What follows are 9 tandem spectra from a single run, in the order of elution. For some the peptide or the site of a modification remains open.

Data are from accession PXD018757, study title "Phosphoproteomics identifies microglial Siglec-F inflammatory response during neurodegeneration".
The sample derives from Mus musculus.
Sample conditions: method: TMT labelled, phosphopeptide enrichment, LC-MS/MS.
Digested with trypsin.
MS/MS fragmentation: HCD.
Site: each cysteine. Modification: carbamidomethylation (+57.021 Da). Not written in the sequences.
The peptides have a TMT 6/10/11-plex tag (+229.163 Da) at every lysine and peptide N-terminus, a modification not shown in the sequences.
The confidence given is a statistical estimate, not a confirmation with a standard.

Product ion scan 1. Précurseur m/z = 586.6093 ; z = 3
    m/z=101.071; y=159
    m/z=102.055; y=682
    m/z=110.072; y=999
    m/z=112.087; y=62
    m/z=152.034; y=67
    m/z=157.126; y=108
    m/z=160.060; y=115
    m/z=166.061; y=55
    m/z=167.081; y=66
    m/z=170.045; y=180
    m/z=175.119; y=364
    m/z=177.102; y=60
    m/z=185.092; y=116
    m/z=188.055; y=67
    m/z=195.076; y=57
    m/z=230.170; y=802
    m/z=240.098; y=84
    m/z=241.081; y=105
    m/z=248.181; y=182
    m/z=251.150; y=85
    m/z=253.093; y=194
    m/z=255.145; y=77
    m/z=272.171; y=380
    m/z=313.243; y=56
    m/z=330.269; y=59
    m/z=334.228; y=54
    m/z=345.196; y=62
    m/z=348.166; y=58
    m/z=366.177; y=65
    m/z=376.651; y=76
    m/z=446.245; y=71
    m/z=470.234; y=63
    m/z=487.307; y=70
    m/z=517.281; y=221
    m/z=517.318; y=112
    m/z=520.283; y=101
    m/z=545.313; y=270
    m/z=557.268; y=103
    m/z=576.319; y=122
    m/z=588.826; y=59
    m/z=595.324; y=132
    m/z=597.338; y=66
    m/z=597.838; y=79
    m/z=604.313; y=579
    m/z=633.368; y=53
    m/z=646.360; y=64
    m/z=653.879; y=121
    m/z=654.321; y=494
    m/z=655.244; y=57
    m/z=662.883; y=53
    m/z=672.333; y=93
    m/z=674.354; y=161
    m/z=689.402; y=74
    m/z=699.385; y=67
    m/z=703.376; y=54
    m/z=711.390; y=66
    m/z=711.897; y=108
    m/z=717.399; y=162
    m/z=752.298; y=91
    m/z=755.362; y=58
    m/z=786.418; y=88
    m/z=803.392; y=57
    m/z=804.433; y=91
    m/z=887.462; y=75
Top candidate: DTASLSTTPSES(ph)PR [strong, 95%]
Assignments:
230.170,cleaved tag
102.055,imm(E)
604.313,b4
654.321,y6-H3PO4
272.171,y2
175.119,y1
517.281,b3
717.399,b5
576.319,a4
557.268,y5-H3PO4
804.433,b6
752.298,y6
786.418,b6-H2O
255.145,y2-NH3
376.651,y6 2+
887.462,b7-H2O
689.402,a5
446.245,b2
699.385,b5-H2O
470.234,y4-H3PO4
345.196,b1
112.087,imm(R-NH3)
755.362,y7-H3PO4
655.244,y5

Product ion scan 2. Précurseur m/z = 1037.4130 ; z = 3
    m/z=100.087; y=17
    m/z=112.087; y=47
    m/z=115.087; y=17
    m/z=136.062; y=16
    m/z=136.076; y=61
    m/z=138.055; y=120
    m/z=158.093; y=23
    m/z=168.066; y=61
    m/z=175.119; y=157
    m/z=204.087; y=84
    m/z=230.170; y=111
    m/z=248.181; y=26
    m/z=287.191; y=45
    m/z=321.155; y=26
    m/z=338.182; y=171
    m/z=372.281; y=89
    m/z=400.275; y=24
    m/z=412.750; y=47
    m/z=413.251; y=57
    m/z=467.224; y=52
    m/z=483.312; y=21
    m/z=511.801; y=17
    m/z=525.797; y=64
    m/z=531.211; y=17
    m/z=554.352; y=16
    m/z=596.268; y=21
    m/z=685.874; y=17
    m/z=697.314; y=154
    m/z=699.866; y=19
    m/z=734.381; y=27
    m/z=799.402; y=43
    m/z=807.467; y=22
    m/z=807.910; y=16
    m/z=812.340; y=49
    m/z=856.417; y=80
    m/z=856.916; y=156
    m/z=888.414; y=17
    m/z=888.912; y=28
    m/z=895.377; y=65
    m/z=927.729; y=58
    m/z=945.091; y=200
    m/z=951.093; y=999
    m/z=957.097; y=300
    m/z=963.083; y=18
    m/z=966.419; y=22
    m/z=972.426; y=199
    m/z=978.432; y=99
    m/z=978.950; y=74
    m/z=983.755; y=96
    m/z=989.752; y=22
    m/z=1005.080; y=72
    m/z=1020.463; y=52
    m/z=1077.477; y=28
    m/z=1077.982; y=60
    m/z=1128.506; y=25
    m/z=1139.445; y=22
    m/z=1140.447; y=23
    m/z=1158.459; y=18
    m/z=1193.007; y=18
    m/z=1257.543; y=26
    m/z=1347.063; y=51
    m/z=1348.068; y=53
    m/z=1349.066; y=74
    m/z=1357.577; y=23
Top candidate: GLM(ox)AGGRPEGQYS(ph)EDEDT(ph)DTEEYR [moderate, 80%]; GLM(ox)AGGRPEGQY(ph)SEDEDT(ph)DTEEYR [very weak, 10%]
Same sequence; the site is what is uncertain.
Assignments, assuming the first:
338.182,y2
175.119,y1
697.314,y5
230.170,cleaved tag
372.281,a2
895.377,y7-H3PO4
136.076,imm(Y)
467.224,y3
812.340,y6
112.087,imm(R-NH3)
287.191,b1
888.912,b15-H3PO4 2+ M+1
321.155,y2-NH3
400.275,b2
158.093,y1-NH3
1140.447,y9-H3PO4 M+1
1139.445,y9-H3PO4
483.312,b3-CH4SO
596.268,y4
1158.459,b19-H3PO4 2+
888.414,b15-H3PO4 2+
554.352,b4-CH4SO

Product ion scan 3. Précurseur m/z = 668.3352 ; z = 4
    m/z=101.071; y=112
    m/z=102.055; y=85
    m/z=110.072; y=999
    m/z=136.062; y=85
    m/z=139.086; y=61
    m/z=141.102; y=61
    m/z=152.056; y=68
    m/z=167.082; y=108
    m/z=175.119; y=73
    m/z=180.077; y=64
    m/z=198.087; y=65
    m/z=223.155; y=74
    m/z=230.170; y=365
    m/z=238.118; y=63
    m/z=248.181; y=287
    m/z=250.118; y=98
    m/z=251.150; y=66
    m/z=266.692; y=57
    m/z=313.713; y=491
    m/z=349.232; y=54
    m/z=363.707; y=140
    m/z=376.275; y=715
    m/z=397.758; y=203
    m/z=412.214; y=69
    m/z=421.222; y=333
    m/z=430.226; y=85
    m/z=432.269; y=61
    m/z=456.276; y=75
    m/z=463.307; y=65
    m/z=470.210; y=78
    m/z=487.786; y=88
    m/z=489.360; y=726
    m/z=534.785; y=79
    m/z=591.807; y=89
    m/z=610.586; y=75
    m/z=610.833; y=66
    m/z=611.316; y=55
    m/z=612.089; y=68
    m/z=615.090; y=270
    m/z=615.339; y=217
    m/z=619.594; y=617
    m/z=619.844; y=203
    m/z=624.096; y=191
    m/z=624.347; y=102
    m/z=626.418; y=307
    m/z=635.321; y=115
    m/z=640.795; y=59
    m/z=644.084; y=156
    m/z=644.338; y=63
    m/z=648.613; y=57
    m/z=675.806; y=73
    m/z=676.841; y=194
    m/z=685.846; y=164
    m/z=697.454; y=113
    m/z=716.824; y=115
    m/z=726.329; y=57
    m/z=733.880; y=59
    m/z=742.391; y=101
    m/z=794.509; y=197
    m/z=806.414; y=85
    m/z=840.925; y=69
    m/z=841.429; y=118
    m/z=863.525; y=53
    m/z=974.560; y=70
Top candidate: SRPSS(ph)DLNNSTLQS(ph)PAHLK [moderate, 75%]; SRPS(ph)SDLNNSTLQS(ph)PAHLK [very weak, 20%]
Same sequence; the site is what is uncertain.
Assignments, assuming the first:
110.072,imm(H)
489.360,y2
376.275,y1
313.713,y3 2+
230.170,cleaved tag
421.222,b6-H3PO4 2+
626.418,y3
397.758,y5 2+
794.509,y5
685.846,b11-H3PO4 2+
363.707,b5-H3PO4 2+
841.429,b6-H3PO4
635.321,b10-H3PO4 2+
697.454,y4
101.071,imm(Q)
742.391,b12-H3PO4 2+
591.807,b9-H3PO4 2+
806.414,b13-H3PO4 2+
430.226,int. STLQ
534.785,b8-H3PO4 2+
470.210,b6 2+
456.276,b2-NH3
223.155,int. HL-CO
251.150,int. HL
432.269,y6-H3PO4 2+
640.795,b9 2+
349.232,y4 2+
863.525,y6-H3PO4

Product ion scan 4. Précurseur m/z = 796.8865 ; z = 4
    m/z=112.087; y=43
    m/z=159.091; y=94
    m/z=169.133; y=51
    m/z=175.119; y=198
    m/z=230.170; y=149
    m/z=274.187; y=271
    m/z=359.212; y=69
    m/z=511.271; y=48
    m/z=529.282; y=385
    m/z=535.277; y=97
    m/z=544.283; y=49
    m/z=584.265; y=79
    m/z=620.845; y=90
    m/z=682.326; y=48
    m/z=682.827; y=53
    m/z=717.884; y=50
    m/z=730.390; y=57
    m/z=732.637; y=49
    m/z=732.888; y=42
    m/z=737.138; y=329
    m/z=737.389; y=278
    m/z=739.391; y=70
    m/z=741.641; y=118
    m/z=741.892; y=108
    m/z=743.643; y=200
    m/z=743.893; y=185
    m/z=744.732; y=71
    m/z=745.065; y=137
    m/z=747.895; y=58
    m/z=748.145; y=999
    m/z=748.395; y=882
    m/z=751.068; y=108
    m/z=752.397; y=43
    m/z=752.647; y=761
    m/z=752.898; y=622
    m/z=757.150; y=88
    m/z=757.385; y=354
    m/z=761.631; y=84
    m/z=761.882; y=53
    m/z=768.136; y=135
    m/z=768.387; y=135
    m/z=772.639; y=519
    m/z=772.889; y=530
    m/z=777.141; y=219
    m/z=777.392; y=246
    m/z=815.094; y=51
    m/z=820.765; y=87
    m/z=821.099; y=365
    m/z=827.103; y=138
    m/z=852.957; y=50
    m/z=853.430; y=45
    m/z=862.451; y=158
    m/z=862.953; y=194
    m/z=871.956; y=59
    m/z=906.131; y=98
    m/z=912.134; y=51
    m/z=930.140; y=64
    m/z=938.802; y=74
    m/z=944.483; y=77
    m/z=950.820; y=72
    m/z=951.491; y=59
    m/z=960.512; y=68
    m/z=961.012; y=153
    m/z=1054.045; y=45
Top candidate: ETS(ph)PTRGEPVPAWEGKS(ph)PEQEVR [moderate, 70%]; ET(ph)SPTRGEPVPAWEGKS(ph)PEQEVR [very weak, 20%]
Same sequence; the site is what is uncertain.
Assignments, assuming the first:
529.282,b3-H3PO4
757.385,y6
274.187,y2
175.119,y1
862.953,y13-H3PO4 2+ M+1
862.451,y13-H3PO4 2+
961.012,y15-H3PO4 2+ M+1
230.170,cleaved tag
535.277,b8-H3PO4 2+
159.091,imm(W)
620.845,y9-H3PO4 2+
584.265,b8 2+
359.212,b1
960.512,y15-H3PO4 2+
682.827,b10 2+ M+1
682.326,b10 2+
853.430,y20 3+
112.087,imm(R-NH3)

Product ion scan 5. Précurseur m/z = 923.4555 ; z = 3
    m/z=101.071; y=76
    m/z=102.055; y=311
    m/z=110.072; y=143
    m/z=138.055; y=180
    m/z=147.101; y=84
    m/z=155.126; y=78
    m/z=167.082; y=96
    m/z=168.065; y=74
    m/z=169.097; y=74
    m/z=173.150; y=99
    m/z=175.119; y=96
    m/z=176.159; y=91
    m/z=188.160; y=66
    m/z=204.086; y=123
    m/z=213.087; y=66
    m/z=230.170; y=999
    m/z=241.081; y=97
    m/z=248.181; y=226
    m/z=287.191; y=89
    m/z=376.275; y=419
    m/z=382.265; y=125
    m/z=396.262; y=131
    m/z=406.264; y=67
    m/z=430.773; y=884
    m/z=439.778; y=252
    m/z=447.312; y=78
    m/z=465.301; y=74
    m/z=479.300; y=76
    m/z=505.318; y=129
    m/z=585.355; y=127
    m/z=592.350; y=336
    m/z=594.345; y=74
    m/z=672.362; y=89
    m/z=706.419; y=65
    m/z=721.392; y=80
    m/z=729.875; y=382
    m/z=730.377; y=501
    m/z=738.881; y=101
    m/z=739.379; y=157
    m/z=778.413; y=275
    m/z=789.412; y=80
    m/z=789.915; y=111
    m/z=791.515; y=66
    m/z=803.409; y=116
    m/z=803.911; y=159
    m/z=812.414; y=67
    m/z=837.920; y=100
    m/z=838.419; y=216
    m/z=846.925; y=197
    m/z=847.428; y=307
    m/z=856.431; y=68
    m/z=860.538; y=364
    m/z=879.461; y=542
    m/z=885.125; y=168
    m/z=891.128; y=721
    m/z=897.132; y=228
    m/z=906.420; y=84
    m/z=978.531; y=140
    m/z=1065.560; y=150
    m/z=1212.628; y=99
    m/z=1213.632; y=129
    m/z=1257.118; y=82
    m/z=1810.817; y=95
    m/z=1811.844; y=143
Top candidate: GFKS(ph)PPCEDFSVTGESEK [very strong, 99%]
Assignments:
230.170,cleaved tag
430.773,b4-H3PO4 2+
879.461,y6
730.377,b9-H3PO4 2+ M+1
376.275,y1
729.875,b9-H3PO4 2+
860.538,b4-H3PO4
592.350,y3
102.055,imm(E)
847.428,b11-H3PO4 2+ M+1
778.413,y5
846.925,b11-H3PO4 2+
803.911,b10-H3PO4 2+ M+1
1065.560,y8
978.531,y7
396.262,b3 2+
505.318,y2
1213.632,y9 M+1
803.409,b10-H3PO4 2+
1212.628,y9
287.191,b1
672.362,b8-H3PO4 2+
721.392,y4
479.300,b5-H3PO4 2+
406.264,a2
791.515,b3

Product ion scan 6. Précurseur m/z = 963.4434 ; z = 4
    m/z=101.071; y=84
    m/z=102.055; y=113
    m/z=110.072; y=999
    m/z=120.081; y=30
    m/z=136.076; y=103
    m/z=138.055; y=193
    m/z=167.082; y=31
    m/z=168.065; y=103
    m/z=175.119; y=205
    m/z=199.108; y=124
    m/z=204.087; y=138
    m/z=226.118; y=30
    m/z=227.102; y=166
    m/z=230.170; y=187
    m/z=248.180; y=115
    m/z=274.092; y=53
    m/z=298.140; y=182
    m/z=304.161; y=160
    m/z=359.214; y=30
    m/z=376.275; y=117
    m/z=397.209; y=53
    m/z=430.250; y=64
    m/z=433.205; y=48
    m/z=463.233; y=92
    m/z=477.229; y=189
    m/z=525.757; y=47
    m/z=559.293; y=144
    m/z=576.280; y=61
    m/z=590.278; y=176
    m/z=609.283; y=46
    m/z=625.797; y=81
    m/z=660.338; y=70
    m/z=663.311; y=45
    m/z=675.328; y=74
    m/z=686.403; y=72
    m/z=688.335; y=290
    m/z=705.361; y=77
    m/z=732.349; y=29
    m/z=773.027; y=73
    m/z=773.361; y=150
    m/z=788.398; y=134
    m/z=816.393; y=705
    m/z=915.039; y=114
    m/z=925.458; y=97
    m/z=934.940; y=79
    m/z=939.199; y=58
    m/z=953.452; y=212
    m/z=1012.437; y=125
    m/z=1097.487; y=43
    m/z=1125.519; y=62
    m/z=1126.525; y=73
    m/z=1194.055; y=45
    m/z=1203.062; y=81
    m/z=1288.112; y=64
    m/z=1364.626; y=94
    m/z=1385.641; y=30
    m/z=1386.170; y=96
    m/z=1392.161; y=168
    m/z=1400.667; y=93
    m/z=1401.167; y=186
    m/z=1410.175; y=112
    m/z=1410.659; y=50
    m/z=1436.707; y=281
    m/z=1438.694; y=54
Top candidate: EAEEQHPEAVNWEDRPST(ph)PTILGYEVMEER [moderate, 75%]; EAEEQHPEAVNWEDRPS(ph)TPTILGYEVMEER [very weak, 25%]
Same sequence; the site is what is uncertain.
Assignments, assuming the first:
110.072,imm(H)
816.393,b5
688.335,b4
1436.707,y12
953.452,b6
175.119,y1
477.229,b6 2+
230.170,cleaved tag
1401.167,y24-H3PO4 2+ M+1
298.140,int. PEA
590.278,b8 2+
227.102,int. PE
304.161,y2
559.293,b3
788.398,a5
1012.437,y8
199.108,int. PT
102.055,imm(E)
136.076,imm(Y)
925.458,a6
1400.667,y24-H3PO4 2+
101.071,imm(Q)
625.797,b9 2+
675.328,b10 2+
1126.525,y9 M+1
660.338,a4
430.250,b2
1125.519,y9
397.209,int. PEAV
433.205,y3
525.757,b7 2+
663.311,y5
359.214,b1
732.349,b11 2+

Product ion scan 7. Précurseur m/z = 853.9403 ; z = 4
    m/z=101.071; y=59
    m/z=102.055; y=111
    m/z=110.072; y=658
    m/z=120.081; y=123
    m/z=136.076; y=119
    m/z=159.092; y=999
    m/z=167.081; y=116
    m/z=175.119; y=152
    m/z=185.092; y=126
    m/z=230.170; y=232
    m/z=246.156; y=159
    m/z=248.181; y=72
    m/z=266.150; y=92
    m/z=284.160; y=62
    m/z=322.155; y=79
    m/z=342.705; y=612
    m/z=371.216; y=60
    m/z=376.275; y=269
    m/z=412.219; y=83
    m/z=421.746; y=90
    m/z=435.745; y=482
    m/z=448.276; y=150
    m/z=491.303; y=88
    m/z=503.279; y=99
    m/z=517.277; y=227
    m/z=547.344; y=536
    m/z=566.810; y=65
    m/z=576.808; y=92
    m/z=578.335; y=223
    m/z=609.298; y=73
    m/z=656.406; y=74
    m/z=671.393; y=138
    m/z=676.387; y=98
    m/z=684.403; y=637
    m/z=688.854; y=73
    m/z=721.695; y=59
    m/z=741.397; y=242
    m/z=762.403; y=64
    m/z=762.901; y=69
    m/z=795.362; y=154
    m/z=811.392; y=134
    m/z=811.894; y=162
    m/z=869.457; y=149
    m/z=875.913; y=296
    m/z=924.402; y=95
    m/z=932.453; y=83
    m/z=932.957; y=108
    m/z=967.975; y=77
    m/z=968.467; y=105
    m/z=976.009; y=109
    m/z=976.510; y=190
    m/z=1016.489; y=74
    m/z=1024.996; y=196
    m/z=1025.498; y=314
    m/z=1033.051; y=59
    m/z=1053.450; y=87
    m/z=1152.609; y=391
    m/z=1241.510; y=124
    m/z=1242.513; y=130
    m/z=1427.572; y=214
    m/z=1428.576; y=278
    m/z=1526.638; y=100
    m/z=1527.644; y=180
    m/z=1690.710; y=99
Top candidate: VQVDGS(ph)IGRSPTDEIANLVPSVQYSDK [weak, 45%]; VQVDGSIGRS(ph)PTDEIANLVPSVQYSDK [weak, 40%]; none of these [very weak, 15%]
Same sequence; the site is what is uncertain.
Assignments, assuming the first:
1152.609,y8
1025.498,b17 2+ M+1
875.913,b14 2+
376.275,y1
741.397,y4
230.170,cleaved tag
578.335,y3
1024.996,b17 2+
976.510,b17-H3PO4 2+ M+1
811.894,b13 2+ M+1
246.156,y2 2+
869.457,y5
671.393,b4
811.392,b13 2+
136.076,imm(Y)
102.055,imm(E)
976.009,b17-H3PO4 2+
932.957,b15 2+ M+1
266.150,int. VPS-H2O
576.808,y8 2+
491.303,y2
412.219,int. PSVQ
932.453,b15 2+
967.975,b16 2+
1016.489,b17-NH3 2+
762.901,b13-H3PO4 2+ M+1
762.403,b13-H3PO4 2+
284.160,int. VPS
101.071,imm(Q)
Likely co-fragmented peptide: AFVHWYVGEGMEEGEFSEAR/3 at m/z 853.74, with y1 175.119, b2 448.276, b3 547.344, y5 609.298, b4 684.403, y7 795.362, y8 924.402, y9 1053.450, y11 1241.510, y13 1427.572, y14 1526.638

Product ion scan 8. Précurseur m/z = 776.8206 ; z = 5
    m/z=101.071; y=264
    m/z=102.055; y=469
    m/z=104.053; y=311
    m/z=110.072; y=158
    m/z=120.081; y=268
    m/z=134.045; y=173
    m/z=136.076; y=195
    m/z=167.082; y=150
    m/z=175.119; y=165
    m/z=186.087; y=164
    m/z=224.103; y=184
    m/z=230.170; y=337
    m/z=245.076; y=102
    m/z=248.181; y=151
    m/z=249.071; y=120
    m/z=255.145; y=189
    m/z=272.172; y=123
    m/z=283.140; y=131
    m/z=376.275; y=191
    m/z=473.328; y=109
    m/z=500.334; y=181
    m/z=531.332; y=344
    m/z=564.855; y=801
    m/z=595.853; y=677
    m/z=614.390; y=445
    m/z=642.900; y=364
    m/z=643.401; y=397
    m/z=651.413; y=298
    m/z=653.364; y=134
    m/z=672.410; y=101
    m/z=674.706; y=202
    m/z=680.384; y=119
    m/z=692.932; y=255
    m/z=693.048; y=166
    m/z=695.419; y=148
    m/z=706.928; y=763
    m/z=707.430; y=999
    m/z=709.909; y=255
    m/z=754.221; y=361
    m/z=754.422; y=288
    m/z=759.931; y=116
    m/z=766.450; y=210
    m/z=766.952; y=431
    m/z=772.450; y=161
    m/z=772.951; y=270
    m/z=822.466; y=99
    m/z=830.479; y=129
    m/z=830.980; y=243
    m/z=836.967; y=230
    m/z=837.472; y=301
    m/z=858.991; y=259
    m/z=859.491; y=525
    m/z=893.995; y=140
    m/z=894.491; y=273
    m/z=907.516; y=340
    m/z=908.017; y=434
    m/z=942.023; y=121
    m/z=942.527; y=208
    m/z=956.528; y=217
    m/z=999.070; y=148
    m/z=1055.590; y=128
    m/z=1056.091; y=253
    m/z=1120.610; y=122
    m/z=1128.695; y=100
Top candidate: KIGELEVGQMENIS(ph)PGQIIDEPIRPVNIPR [very strong, 99%]
Assignments:
707.430,b9 2+ M+1
564.855,b6 2+
706.928,b9 2+
595.853,y10 2+
859.491,y15 2+ M+1
102.055,imm(E)
614.390,b7 2+
908.017,y16 2+ M+1
643.401,b8 2+ M+1
642.900,b8 2+
531.332,y9 2+
907.516,y16 2+
230.170,cleaved tag
104.053,imm(M)
837.472,b11 2+ M+1
894.491,b12 2+ M+1
772.951,b10 2+ M+1
101.071,imm(Q)
858.991,y15 2+
709.909,y12 2+
1056.091,y19-H3PO4 2+ M+1
830.980,y14 2+ M+1
836.967,b11 2+
766.450,y13 2+
942.527,b13-NH3 2+ M+1
255.145,y2-NH3
500.334,b5 2+
175.119,y1
186.087,int. GQ
772.450,b10 2+
695.419,y6
893.995,b12 2+
653.364,y11 2+
283.140,int. PGQ
830.479,y14 2+
1055.590,y19-H3PO4 2+
272.172,y2
942.023,b13-NH3 2+
245.076,int. DE
1128.695,b6

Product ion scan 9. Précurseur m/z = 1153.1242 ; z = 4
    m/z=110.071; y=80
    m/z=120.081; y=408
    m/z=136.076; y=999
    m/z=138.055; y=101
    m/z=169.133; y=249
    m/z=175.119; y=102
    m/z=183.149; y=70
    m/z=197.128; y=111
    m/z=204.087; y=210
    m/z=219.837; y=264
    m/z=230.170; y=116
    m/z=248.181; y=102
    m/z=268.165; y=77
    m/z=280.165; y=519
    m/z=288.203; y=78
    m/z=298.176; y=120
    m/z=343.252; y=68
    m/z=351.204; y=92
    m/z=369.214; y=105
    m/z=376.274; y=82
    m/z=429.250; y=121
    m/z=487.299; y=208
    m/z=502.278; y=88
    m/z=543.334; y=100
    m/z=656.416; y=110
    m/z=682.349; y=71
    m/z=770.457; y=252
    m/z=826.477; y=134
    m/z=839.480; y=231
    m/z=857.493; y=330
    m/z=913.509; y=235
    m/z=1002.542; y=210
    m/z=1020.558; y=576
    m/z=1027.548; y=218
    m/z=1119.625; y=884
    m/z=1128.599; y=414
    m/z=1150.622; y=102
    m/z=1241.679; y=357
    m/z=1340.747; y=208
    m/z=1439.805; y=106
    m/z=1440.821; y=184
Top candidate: LAELNSYVPVTAYTGPLVEDFLSSFQVVVLTNSPLEAQLR [strong, 90%]
Assignments:
136.076,imm(Y)
1119.625,b8
1020.558,b7
280.165,int. PVT-H2O
1128.599,y10
120.081,imm(F)
1241.679,y11
857.493,b6
770.457,b5
169.133,int. VP-CO
913.509,y8
839.480,b6-H2O
1027.548,y9
1002.542,b7-H2O
487.299,y4
1340.747,y12
1440.821,y13 M+1
826.477,y7
298.176,int. PVT
230.170,cleaved tag
197.128,int. VP
656.416,b4
1439.805,y13
369.214,int. PVTA
175.119,y1
543.334,b3
288.203,y2
268.165,int. GPL
343.252,b1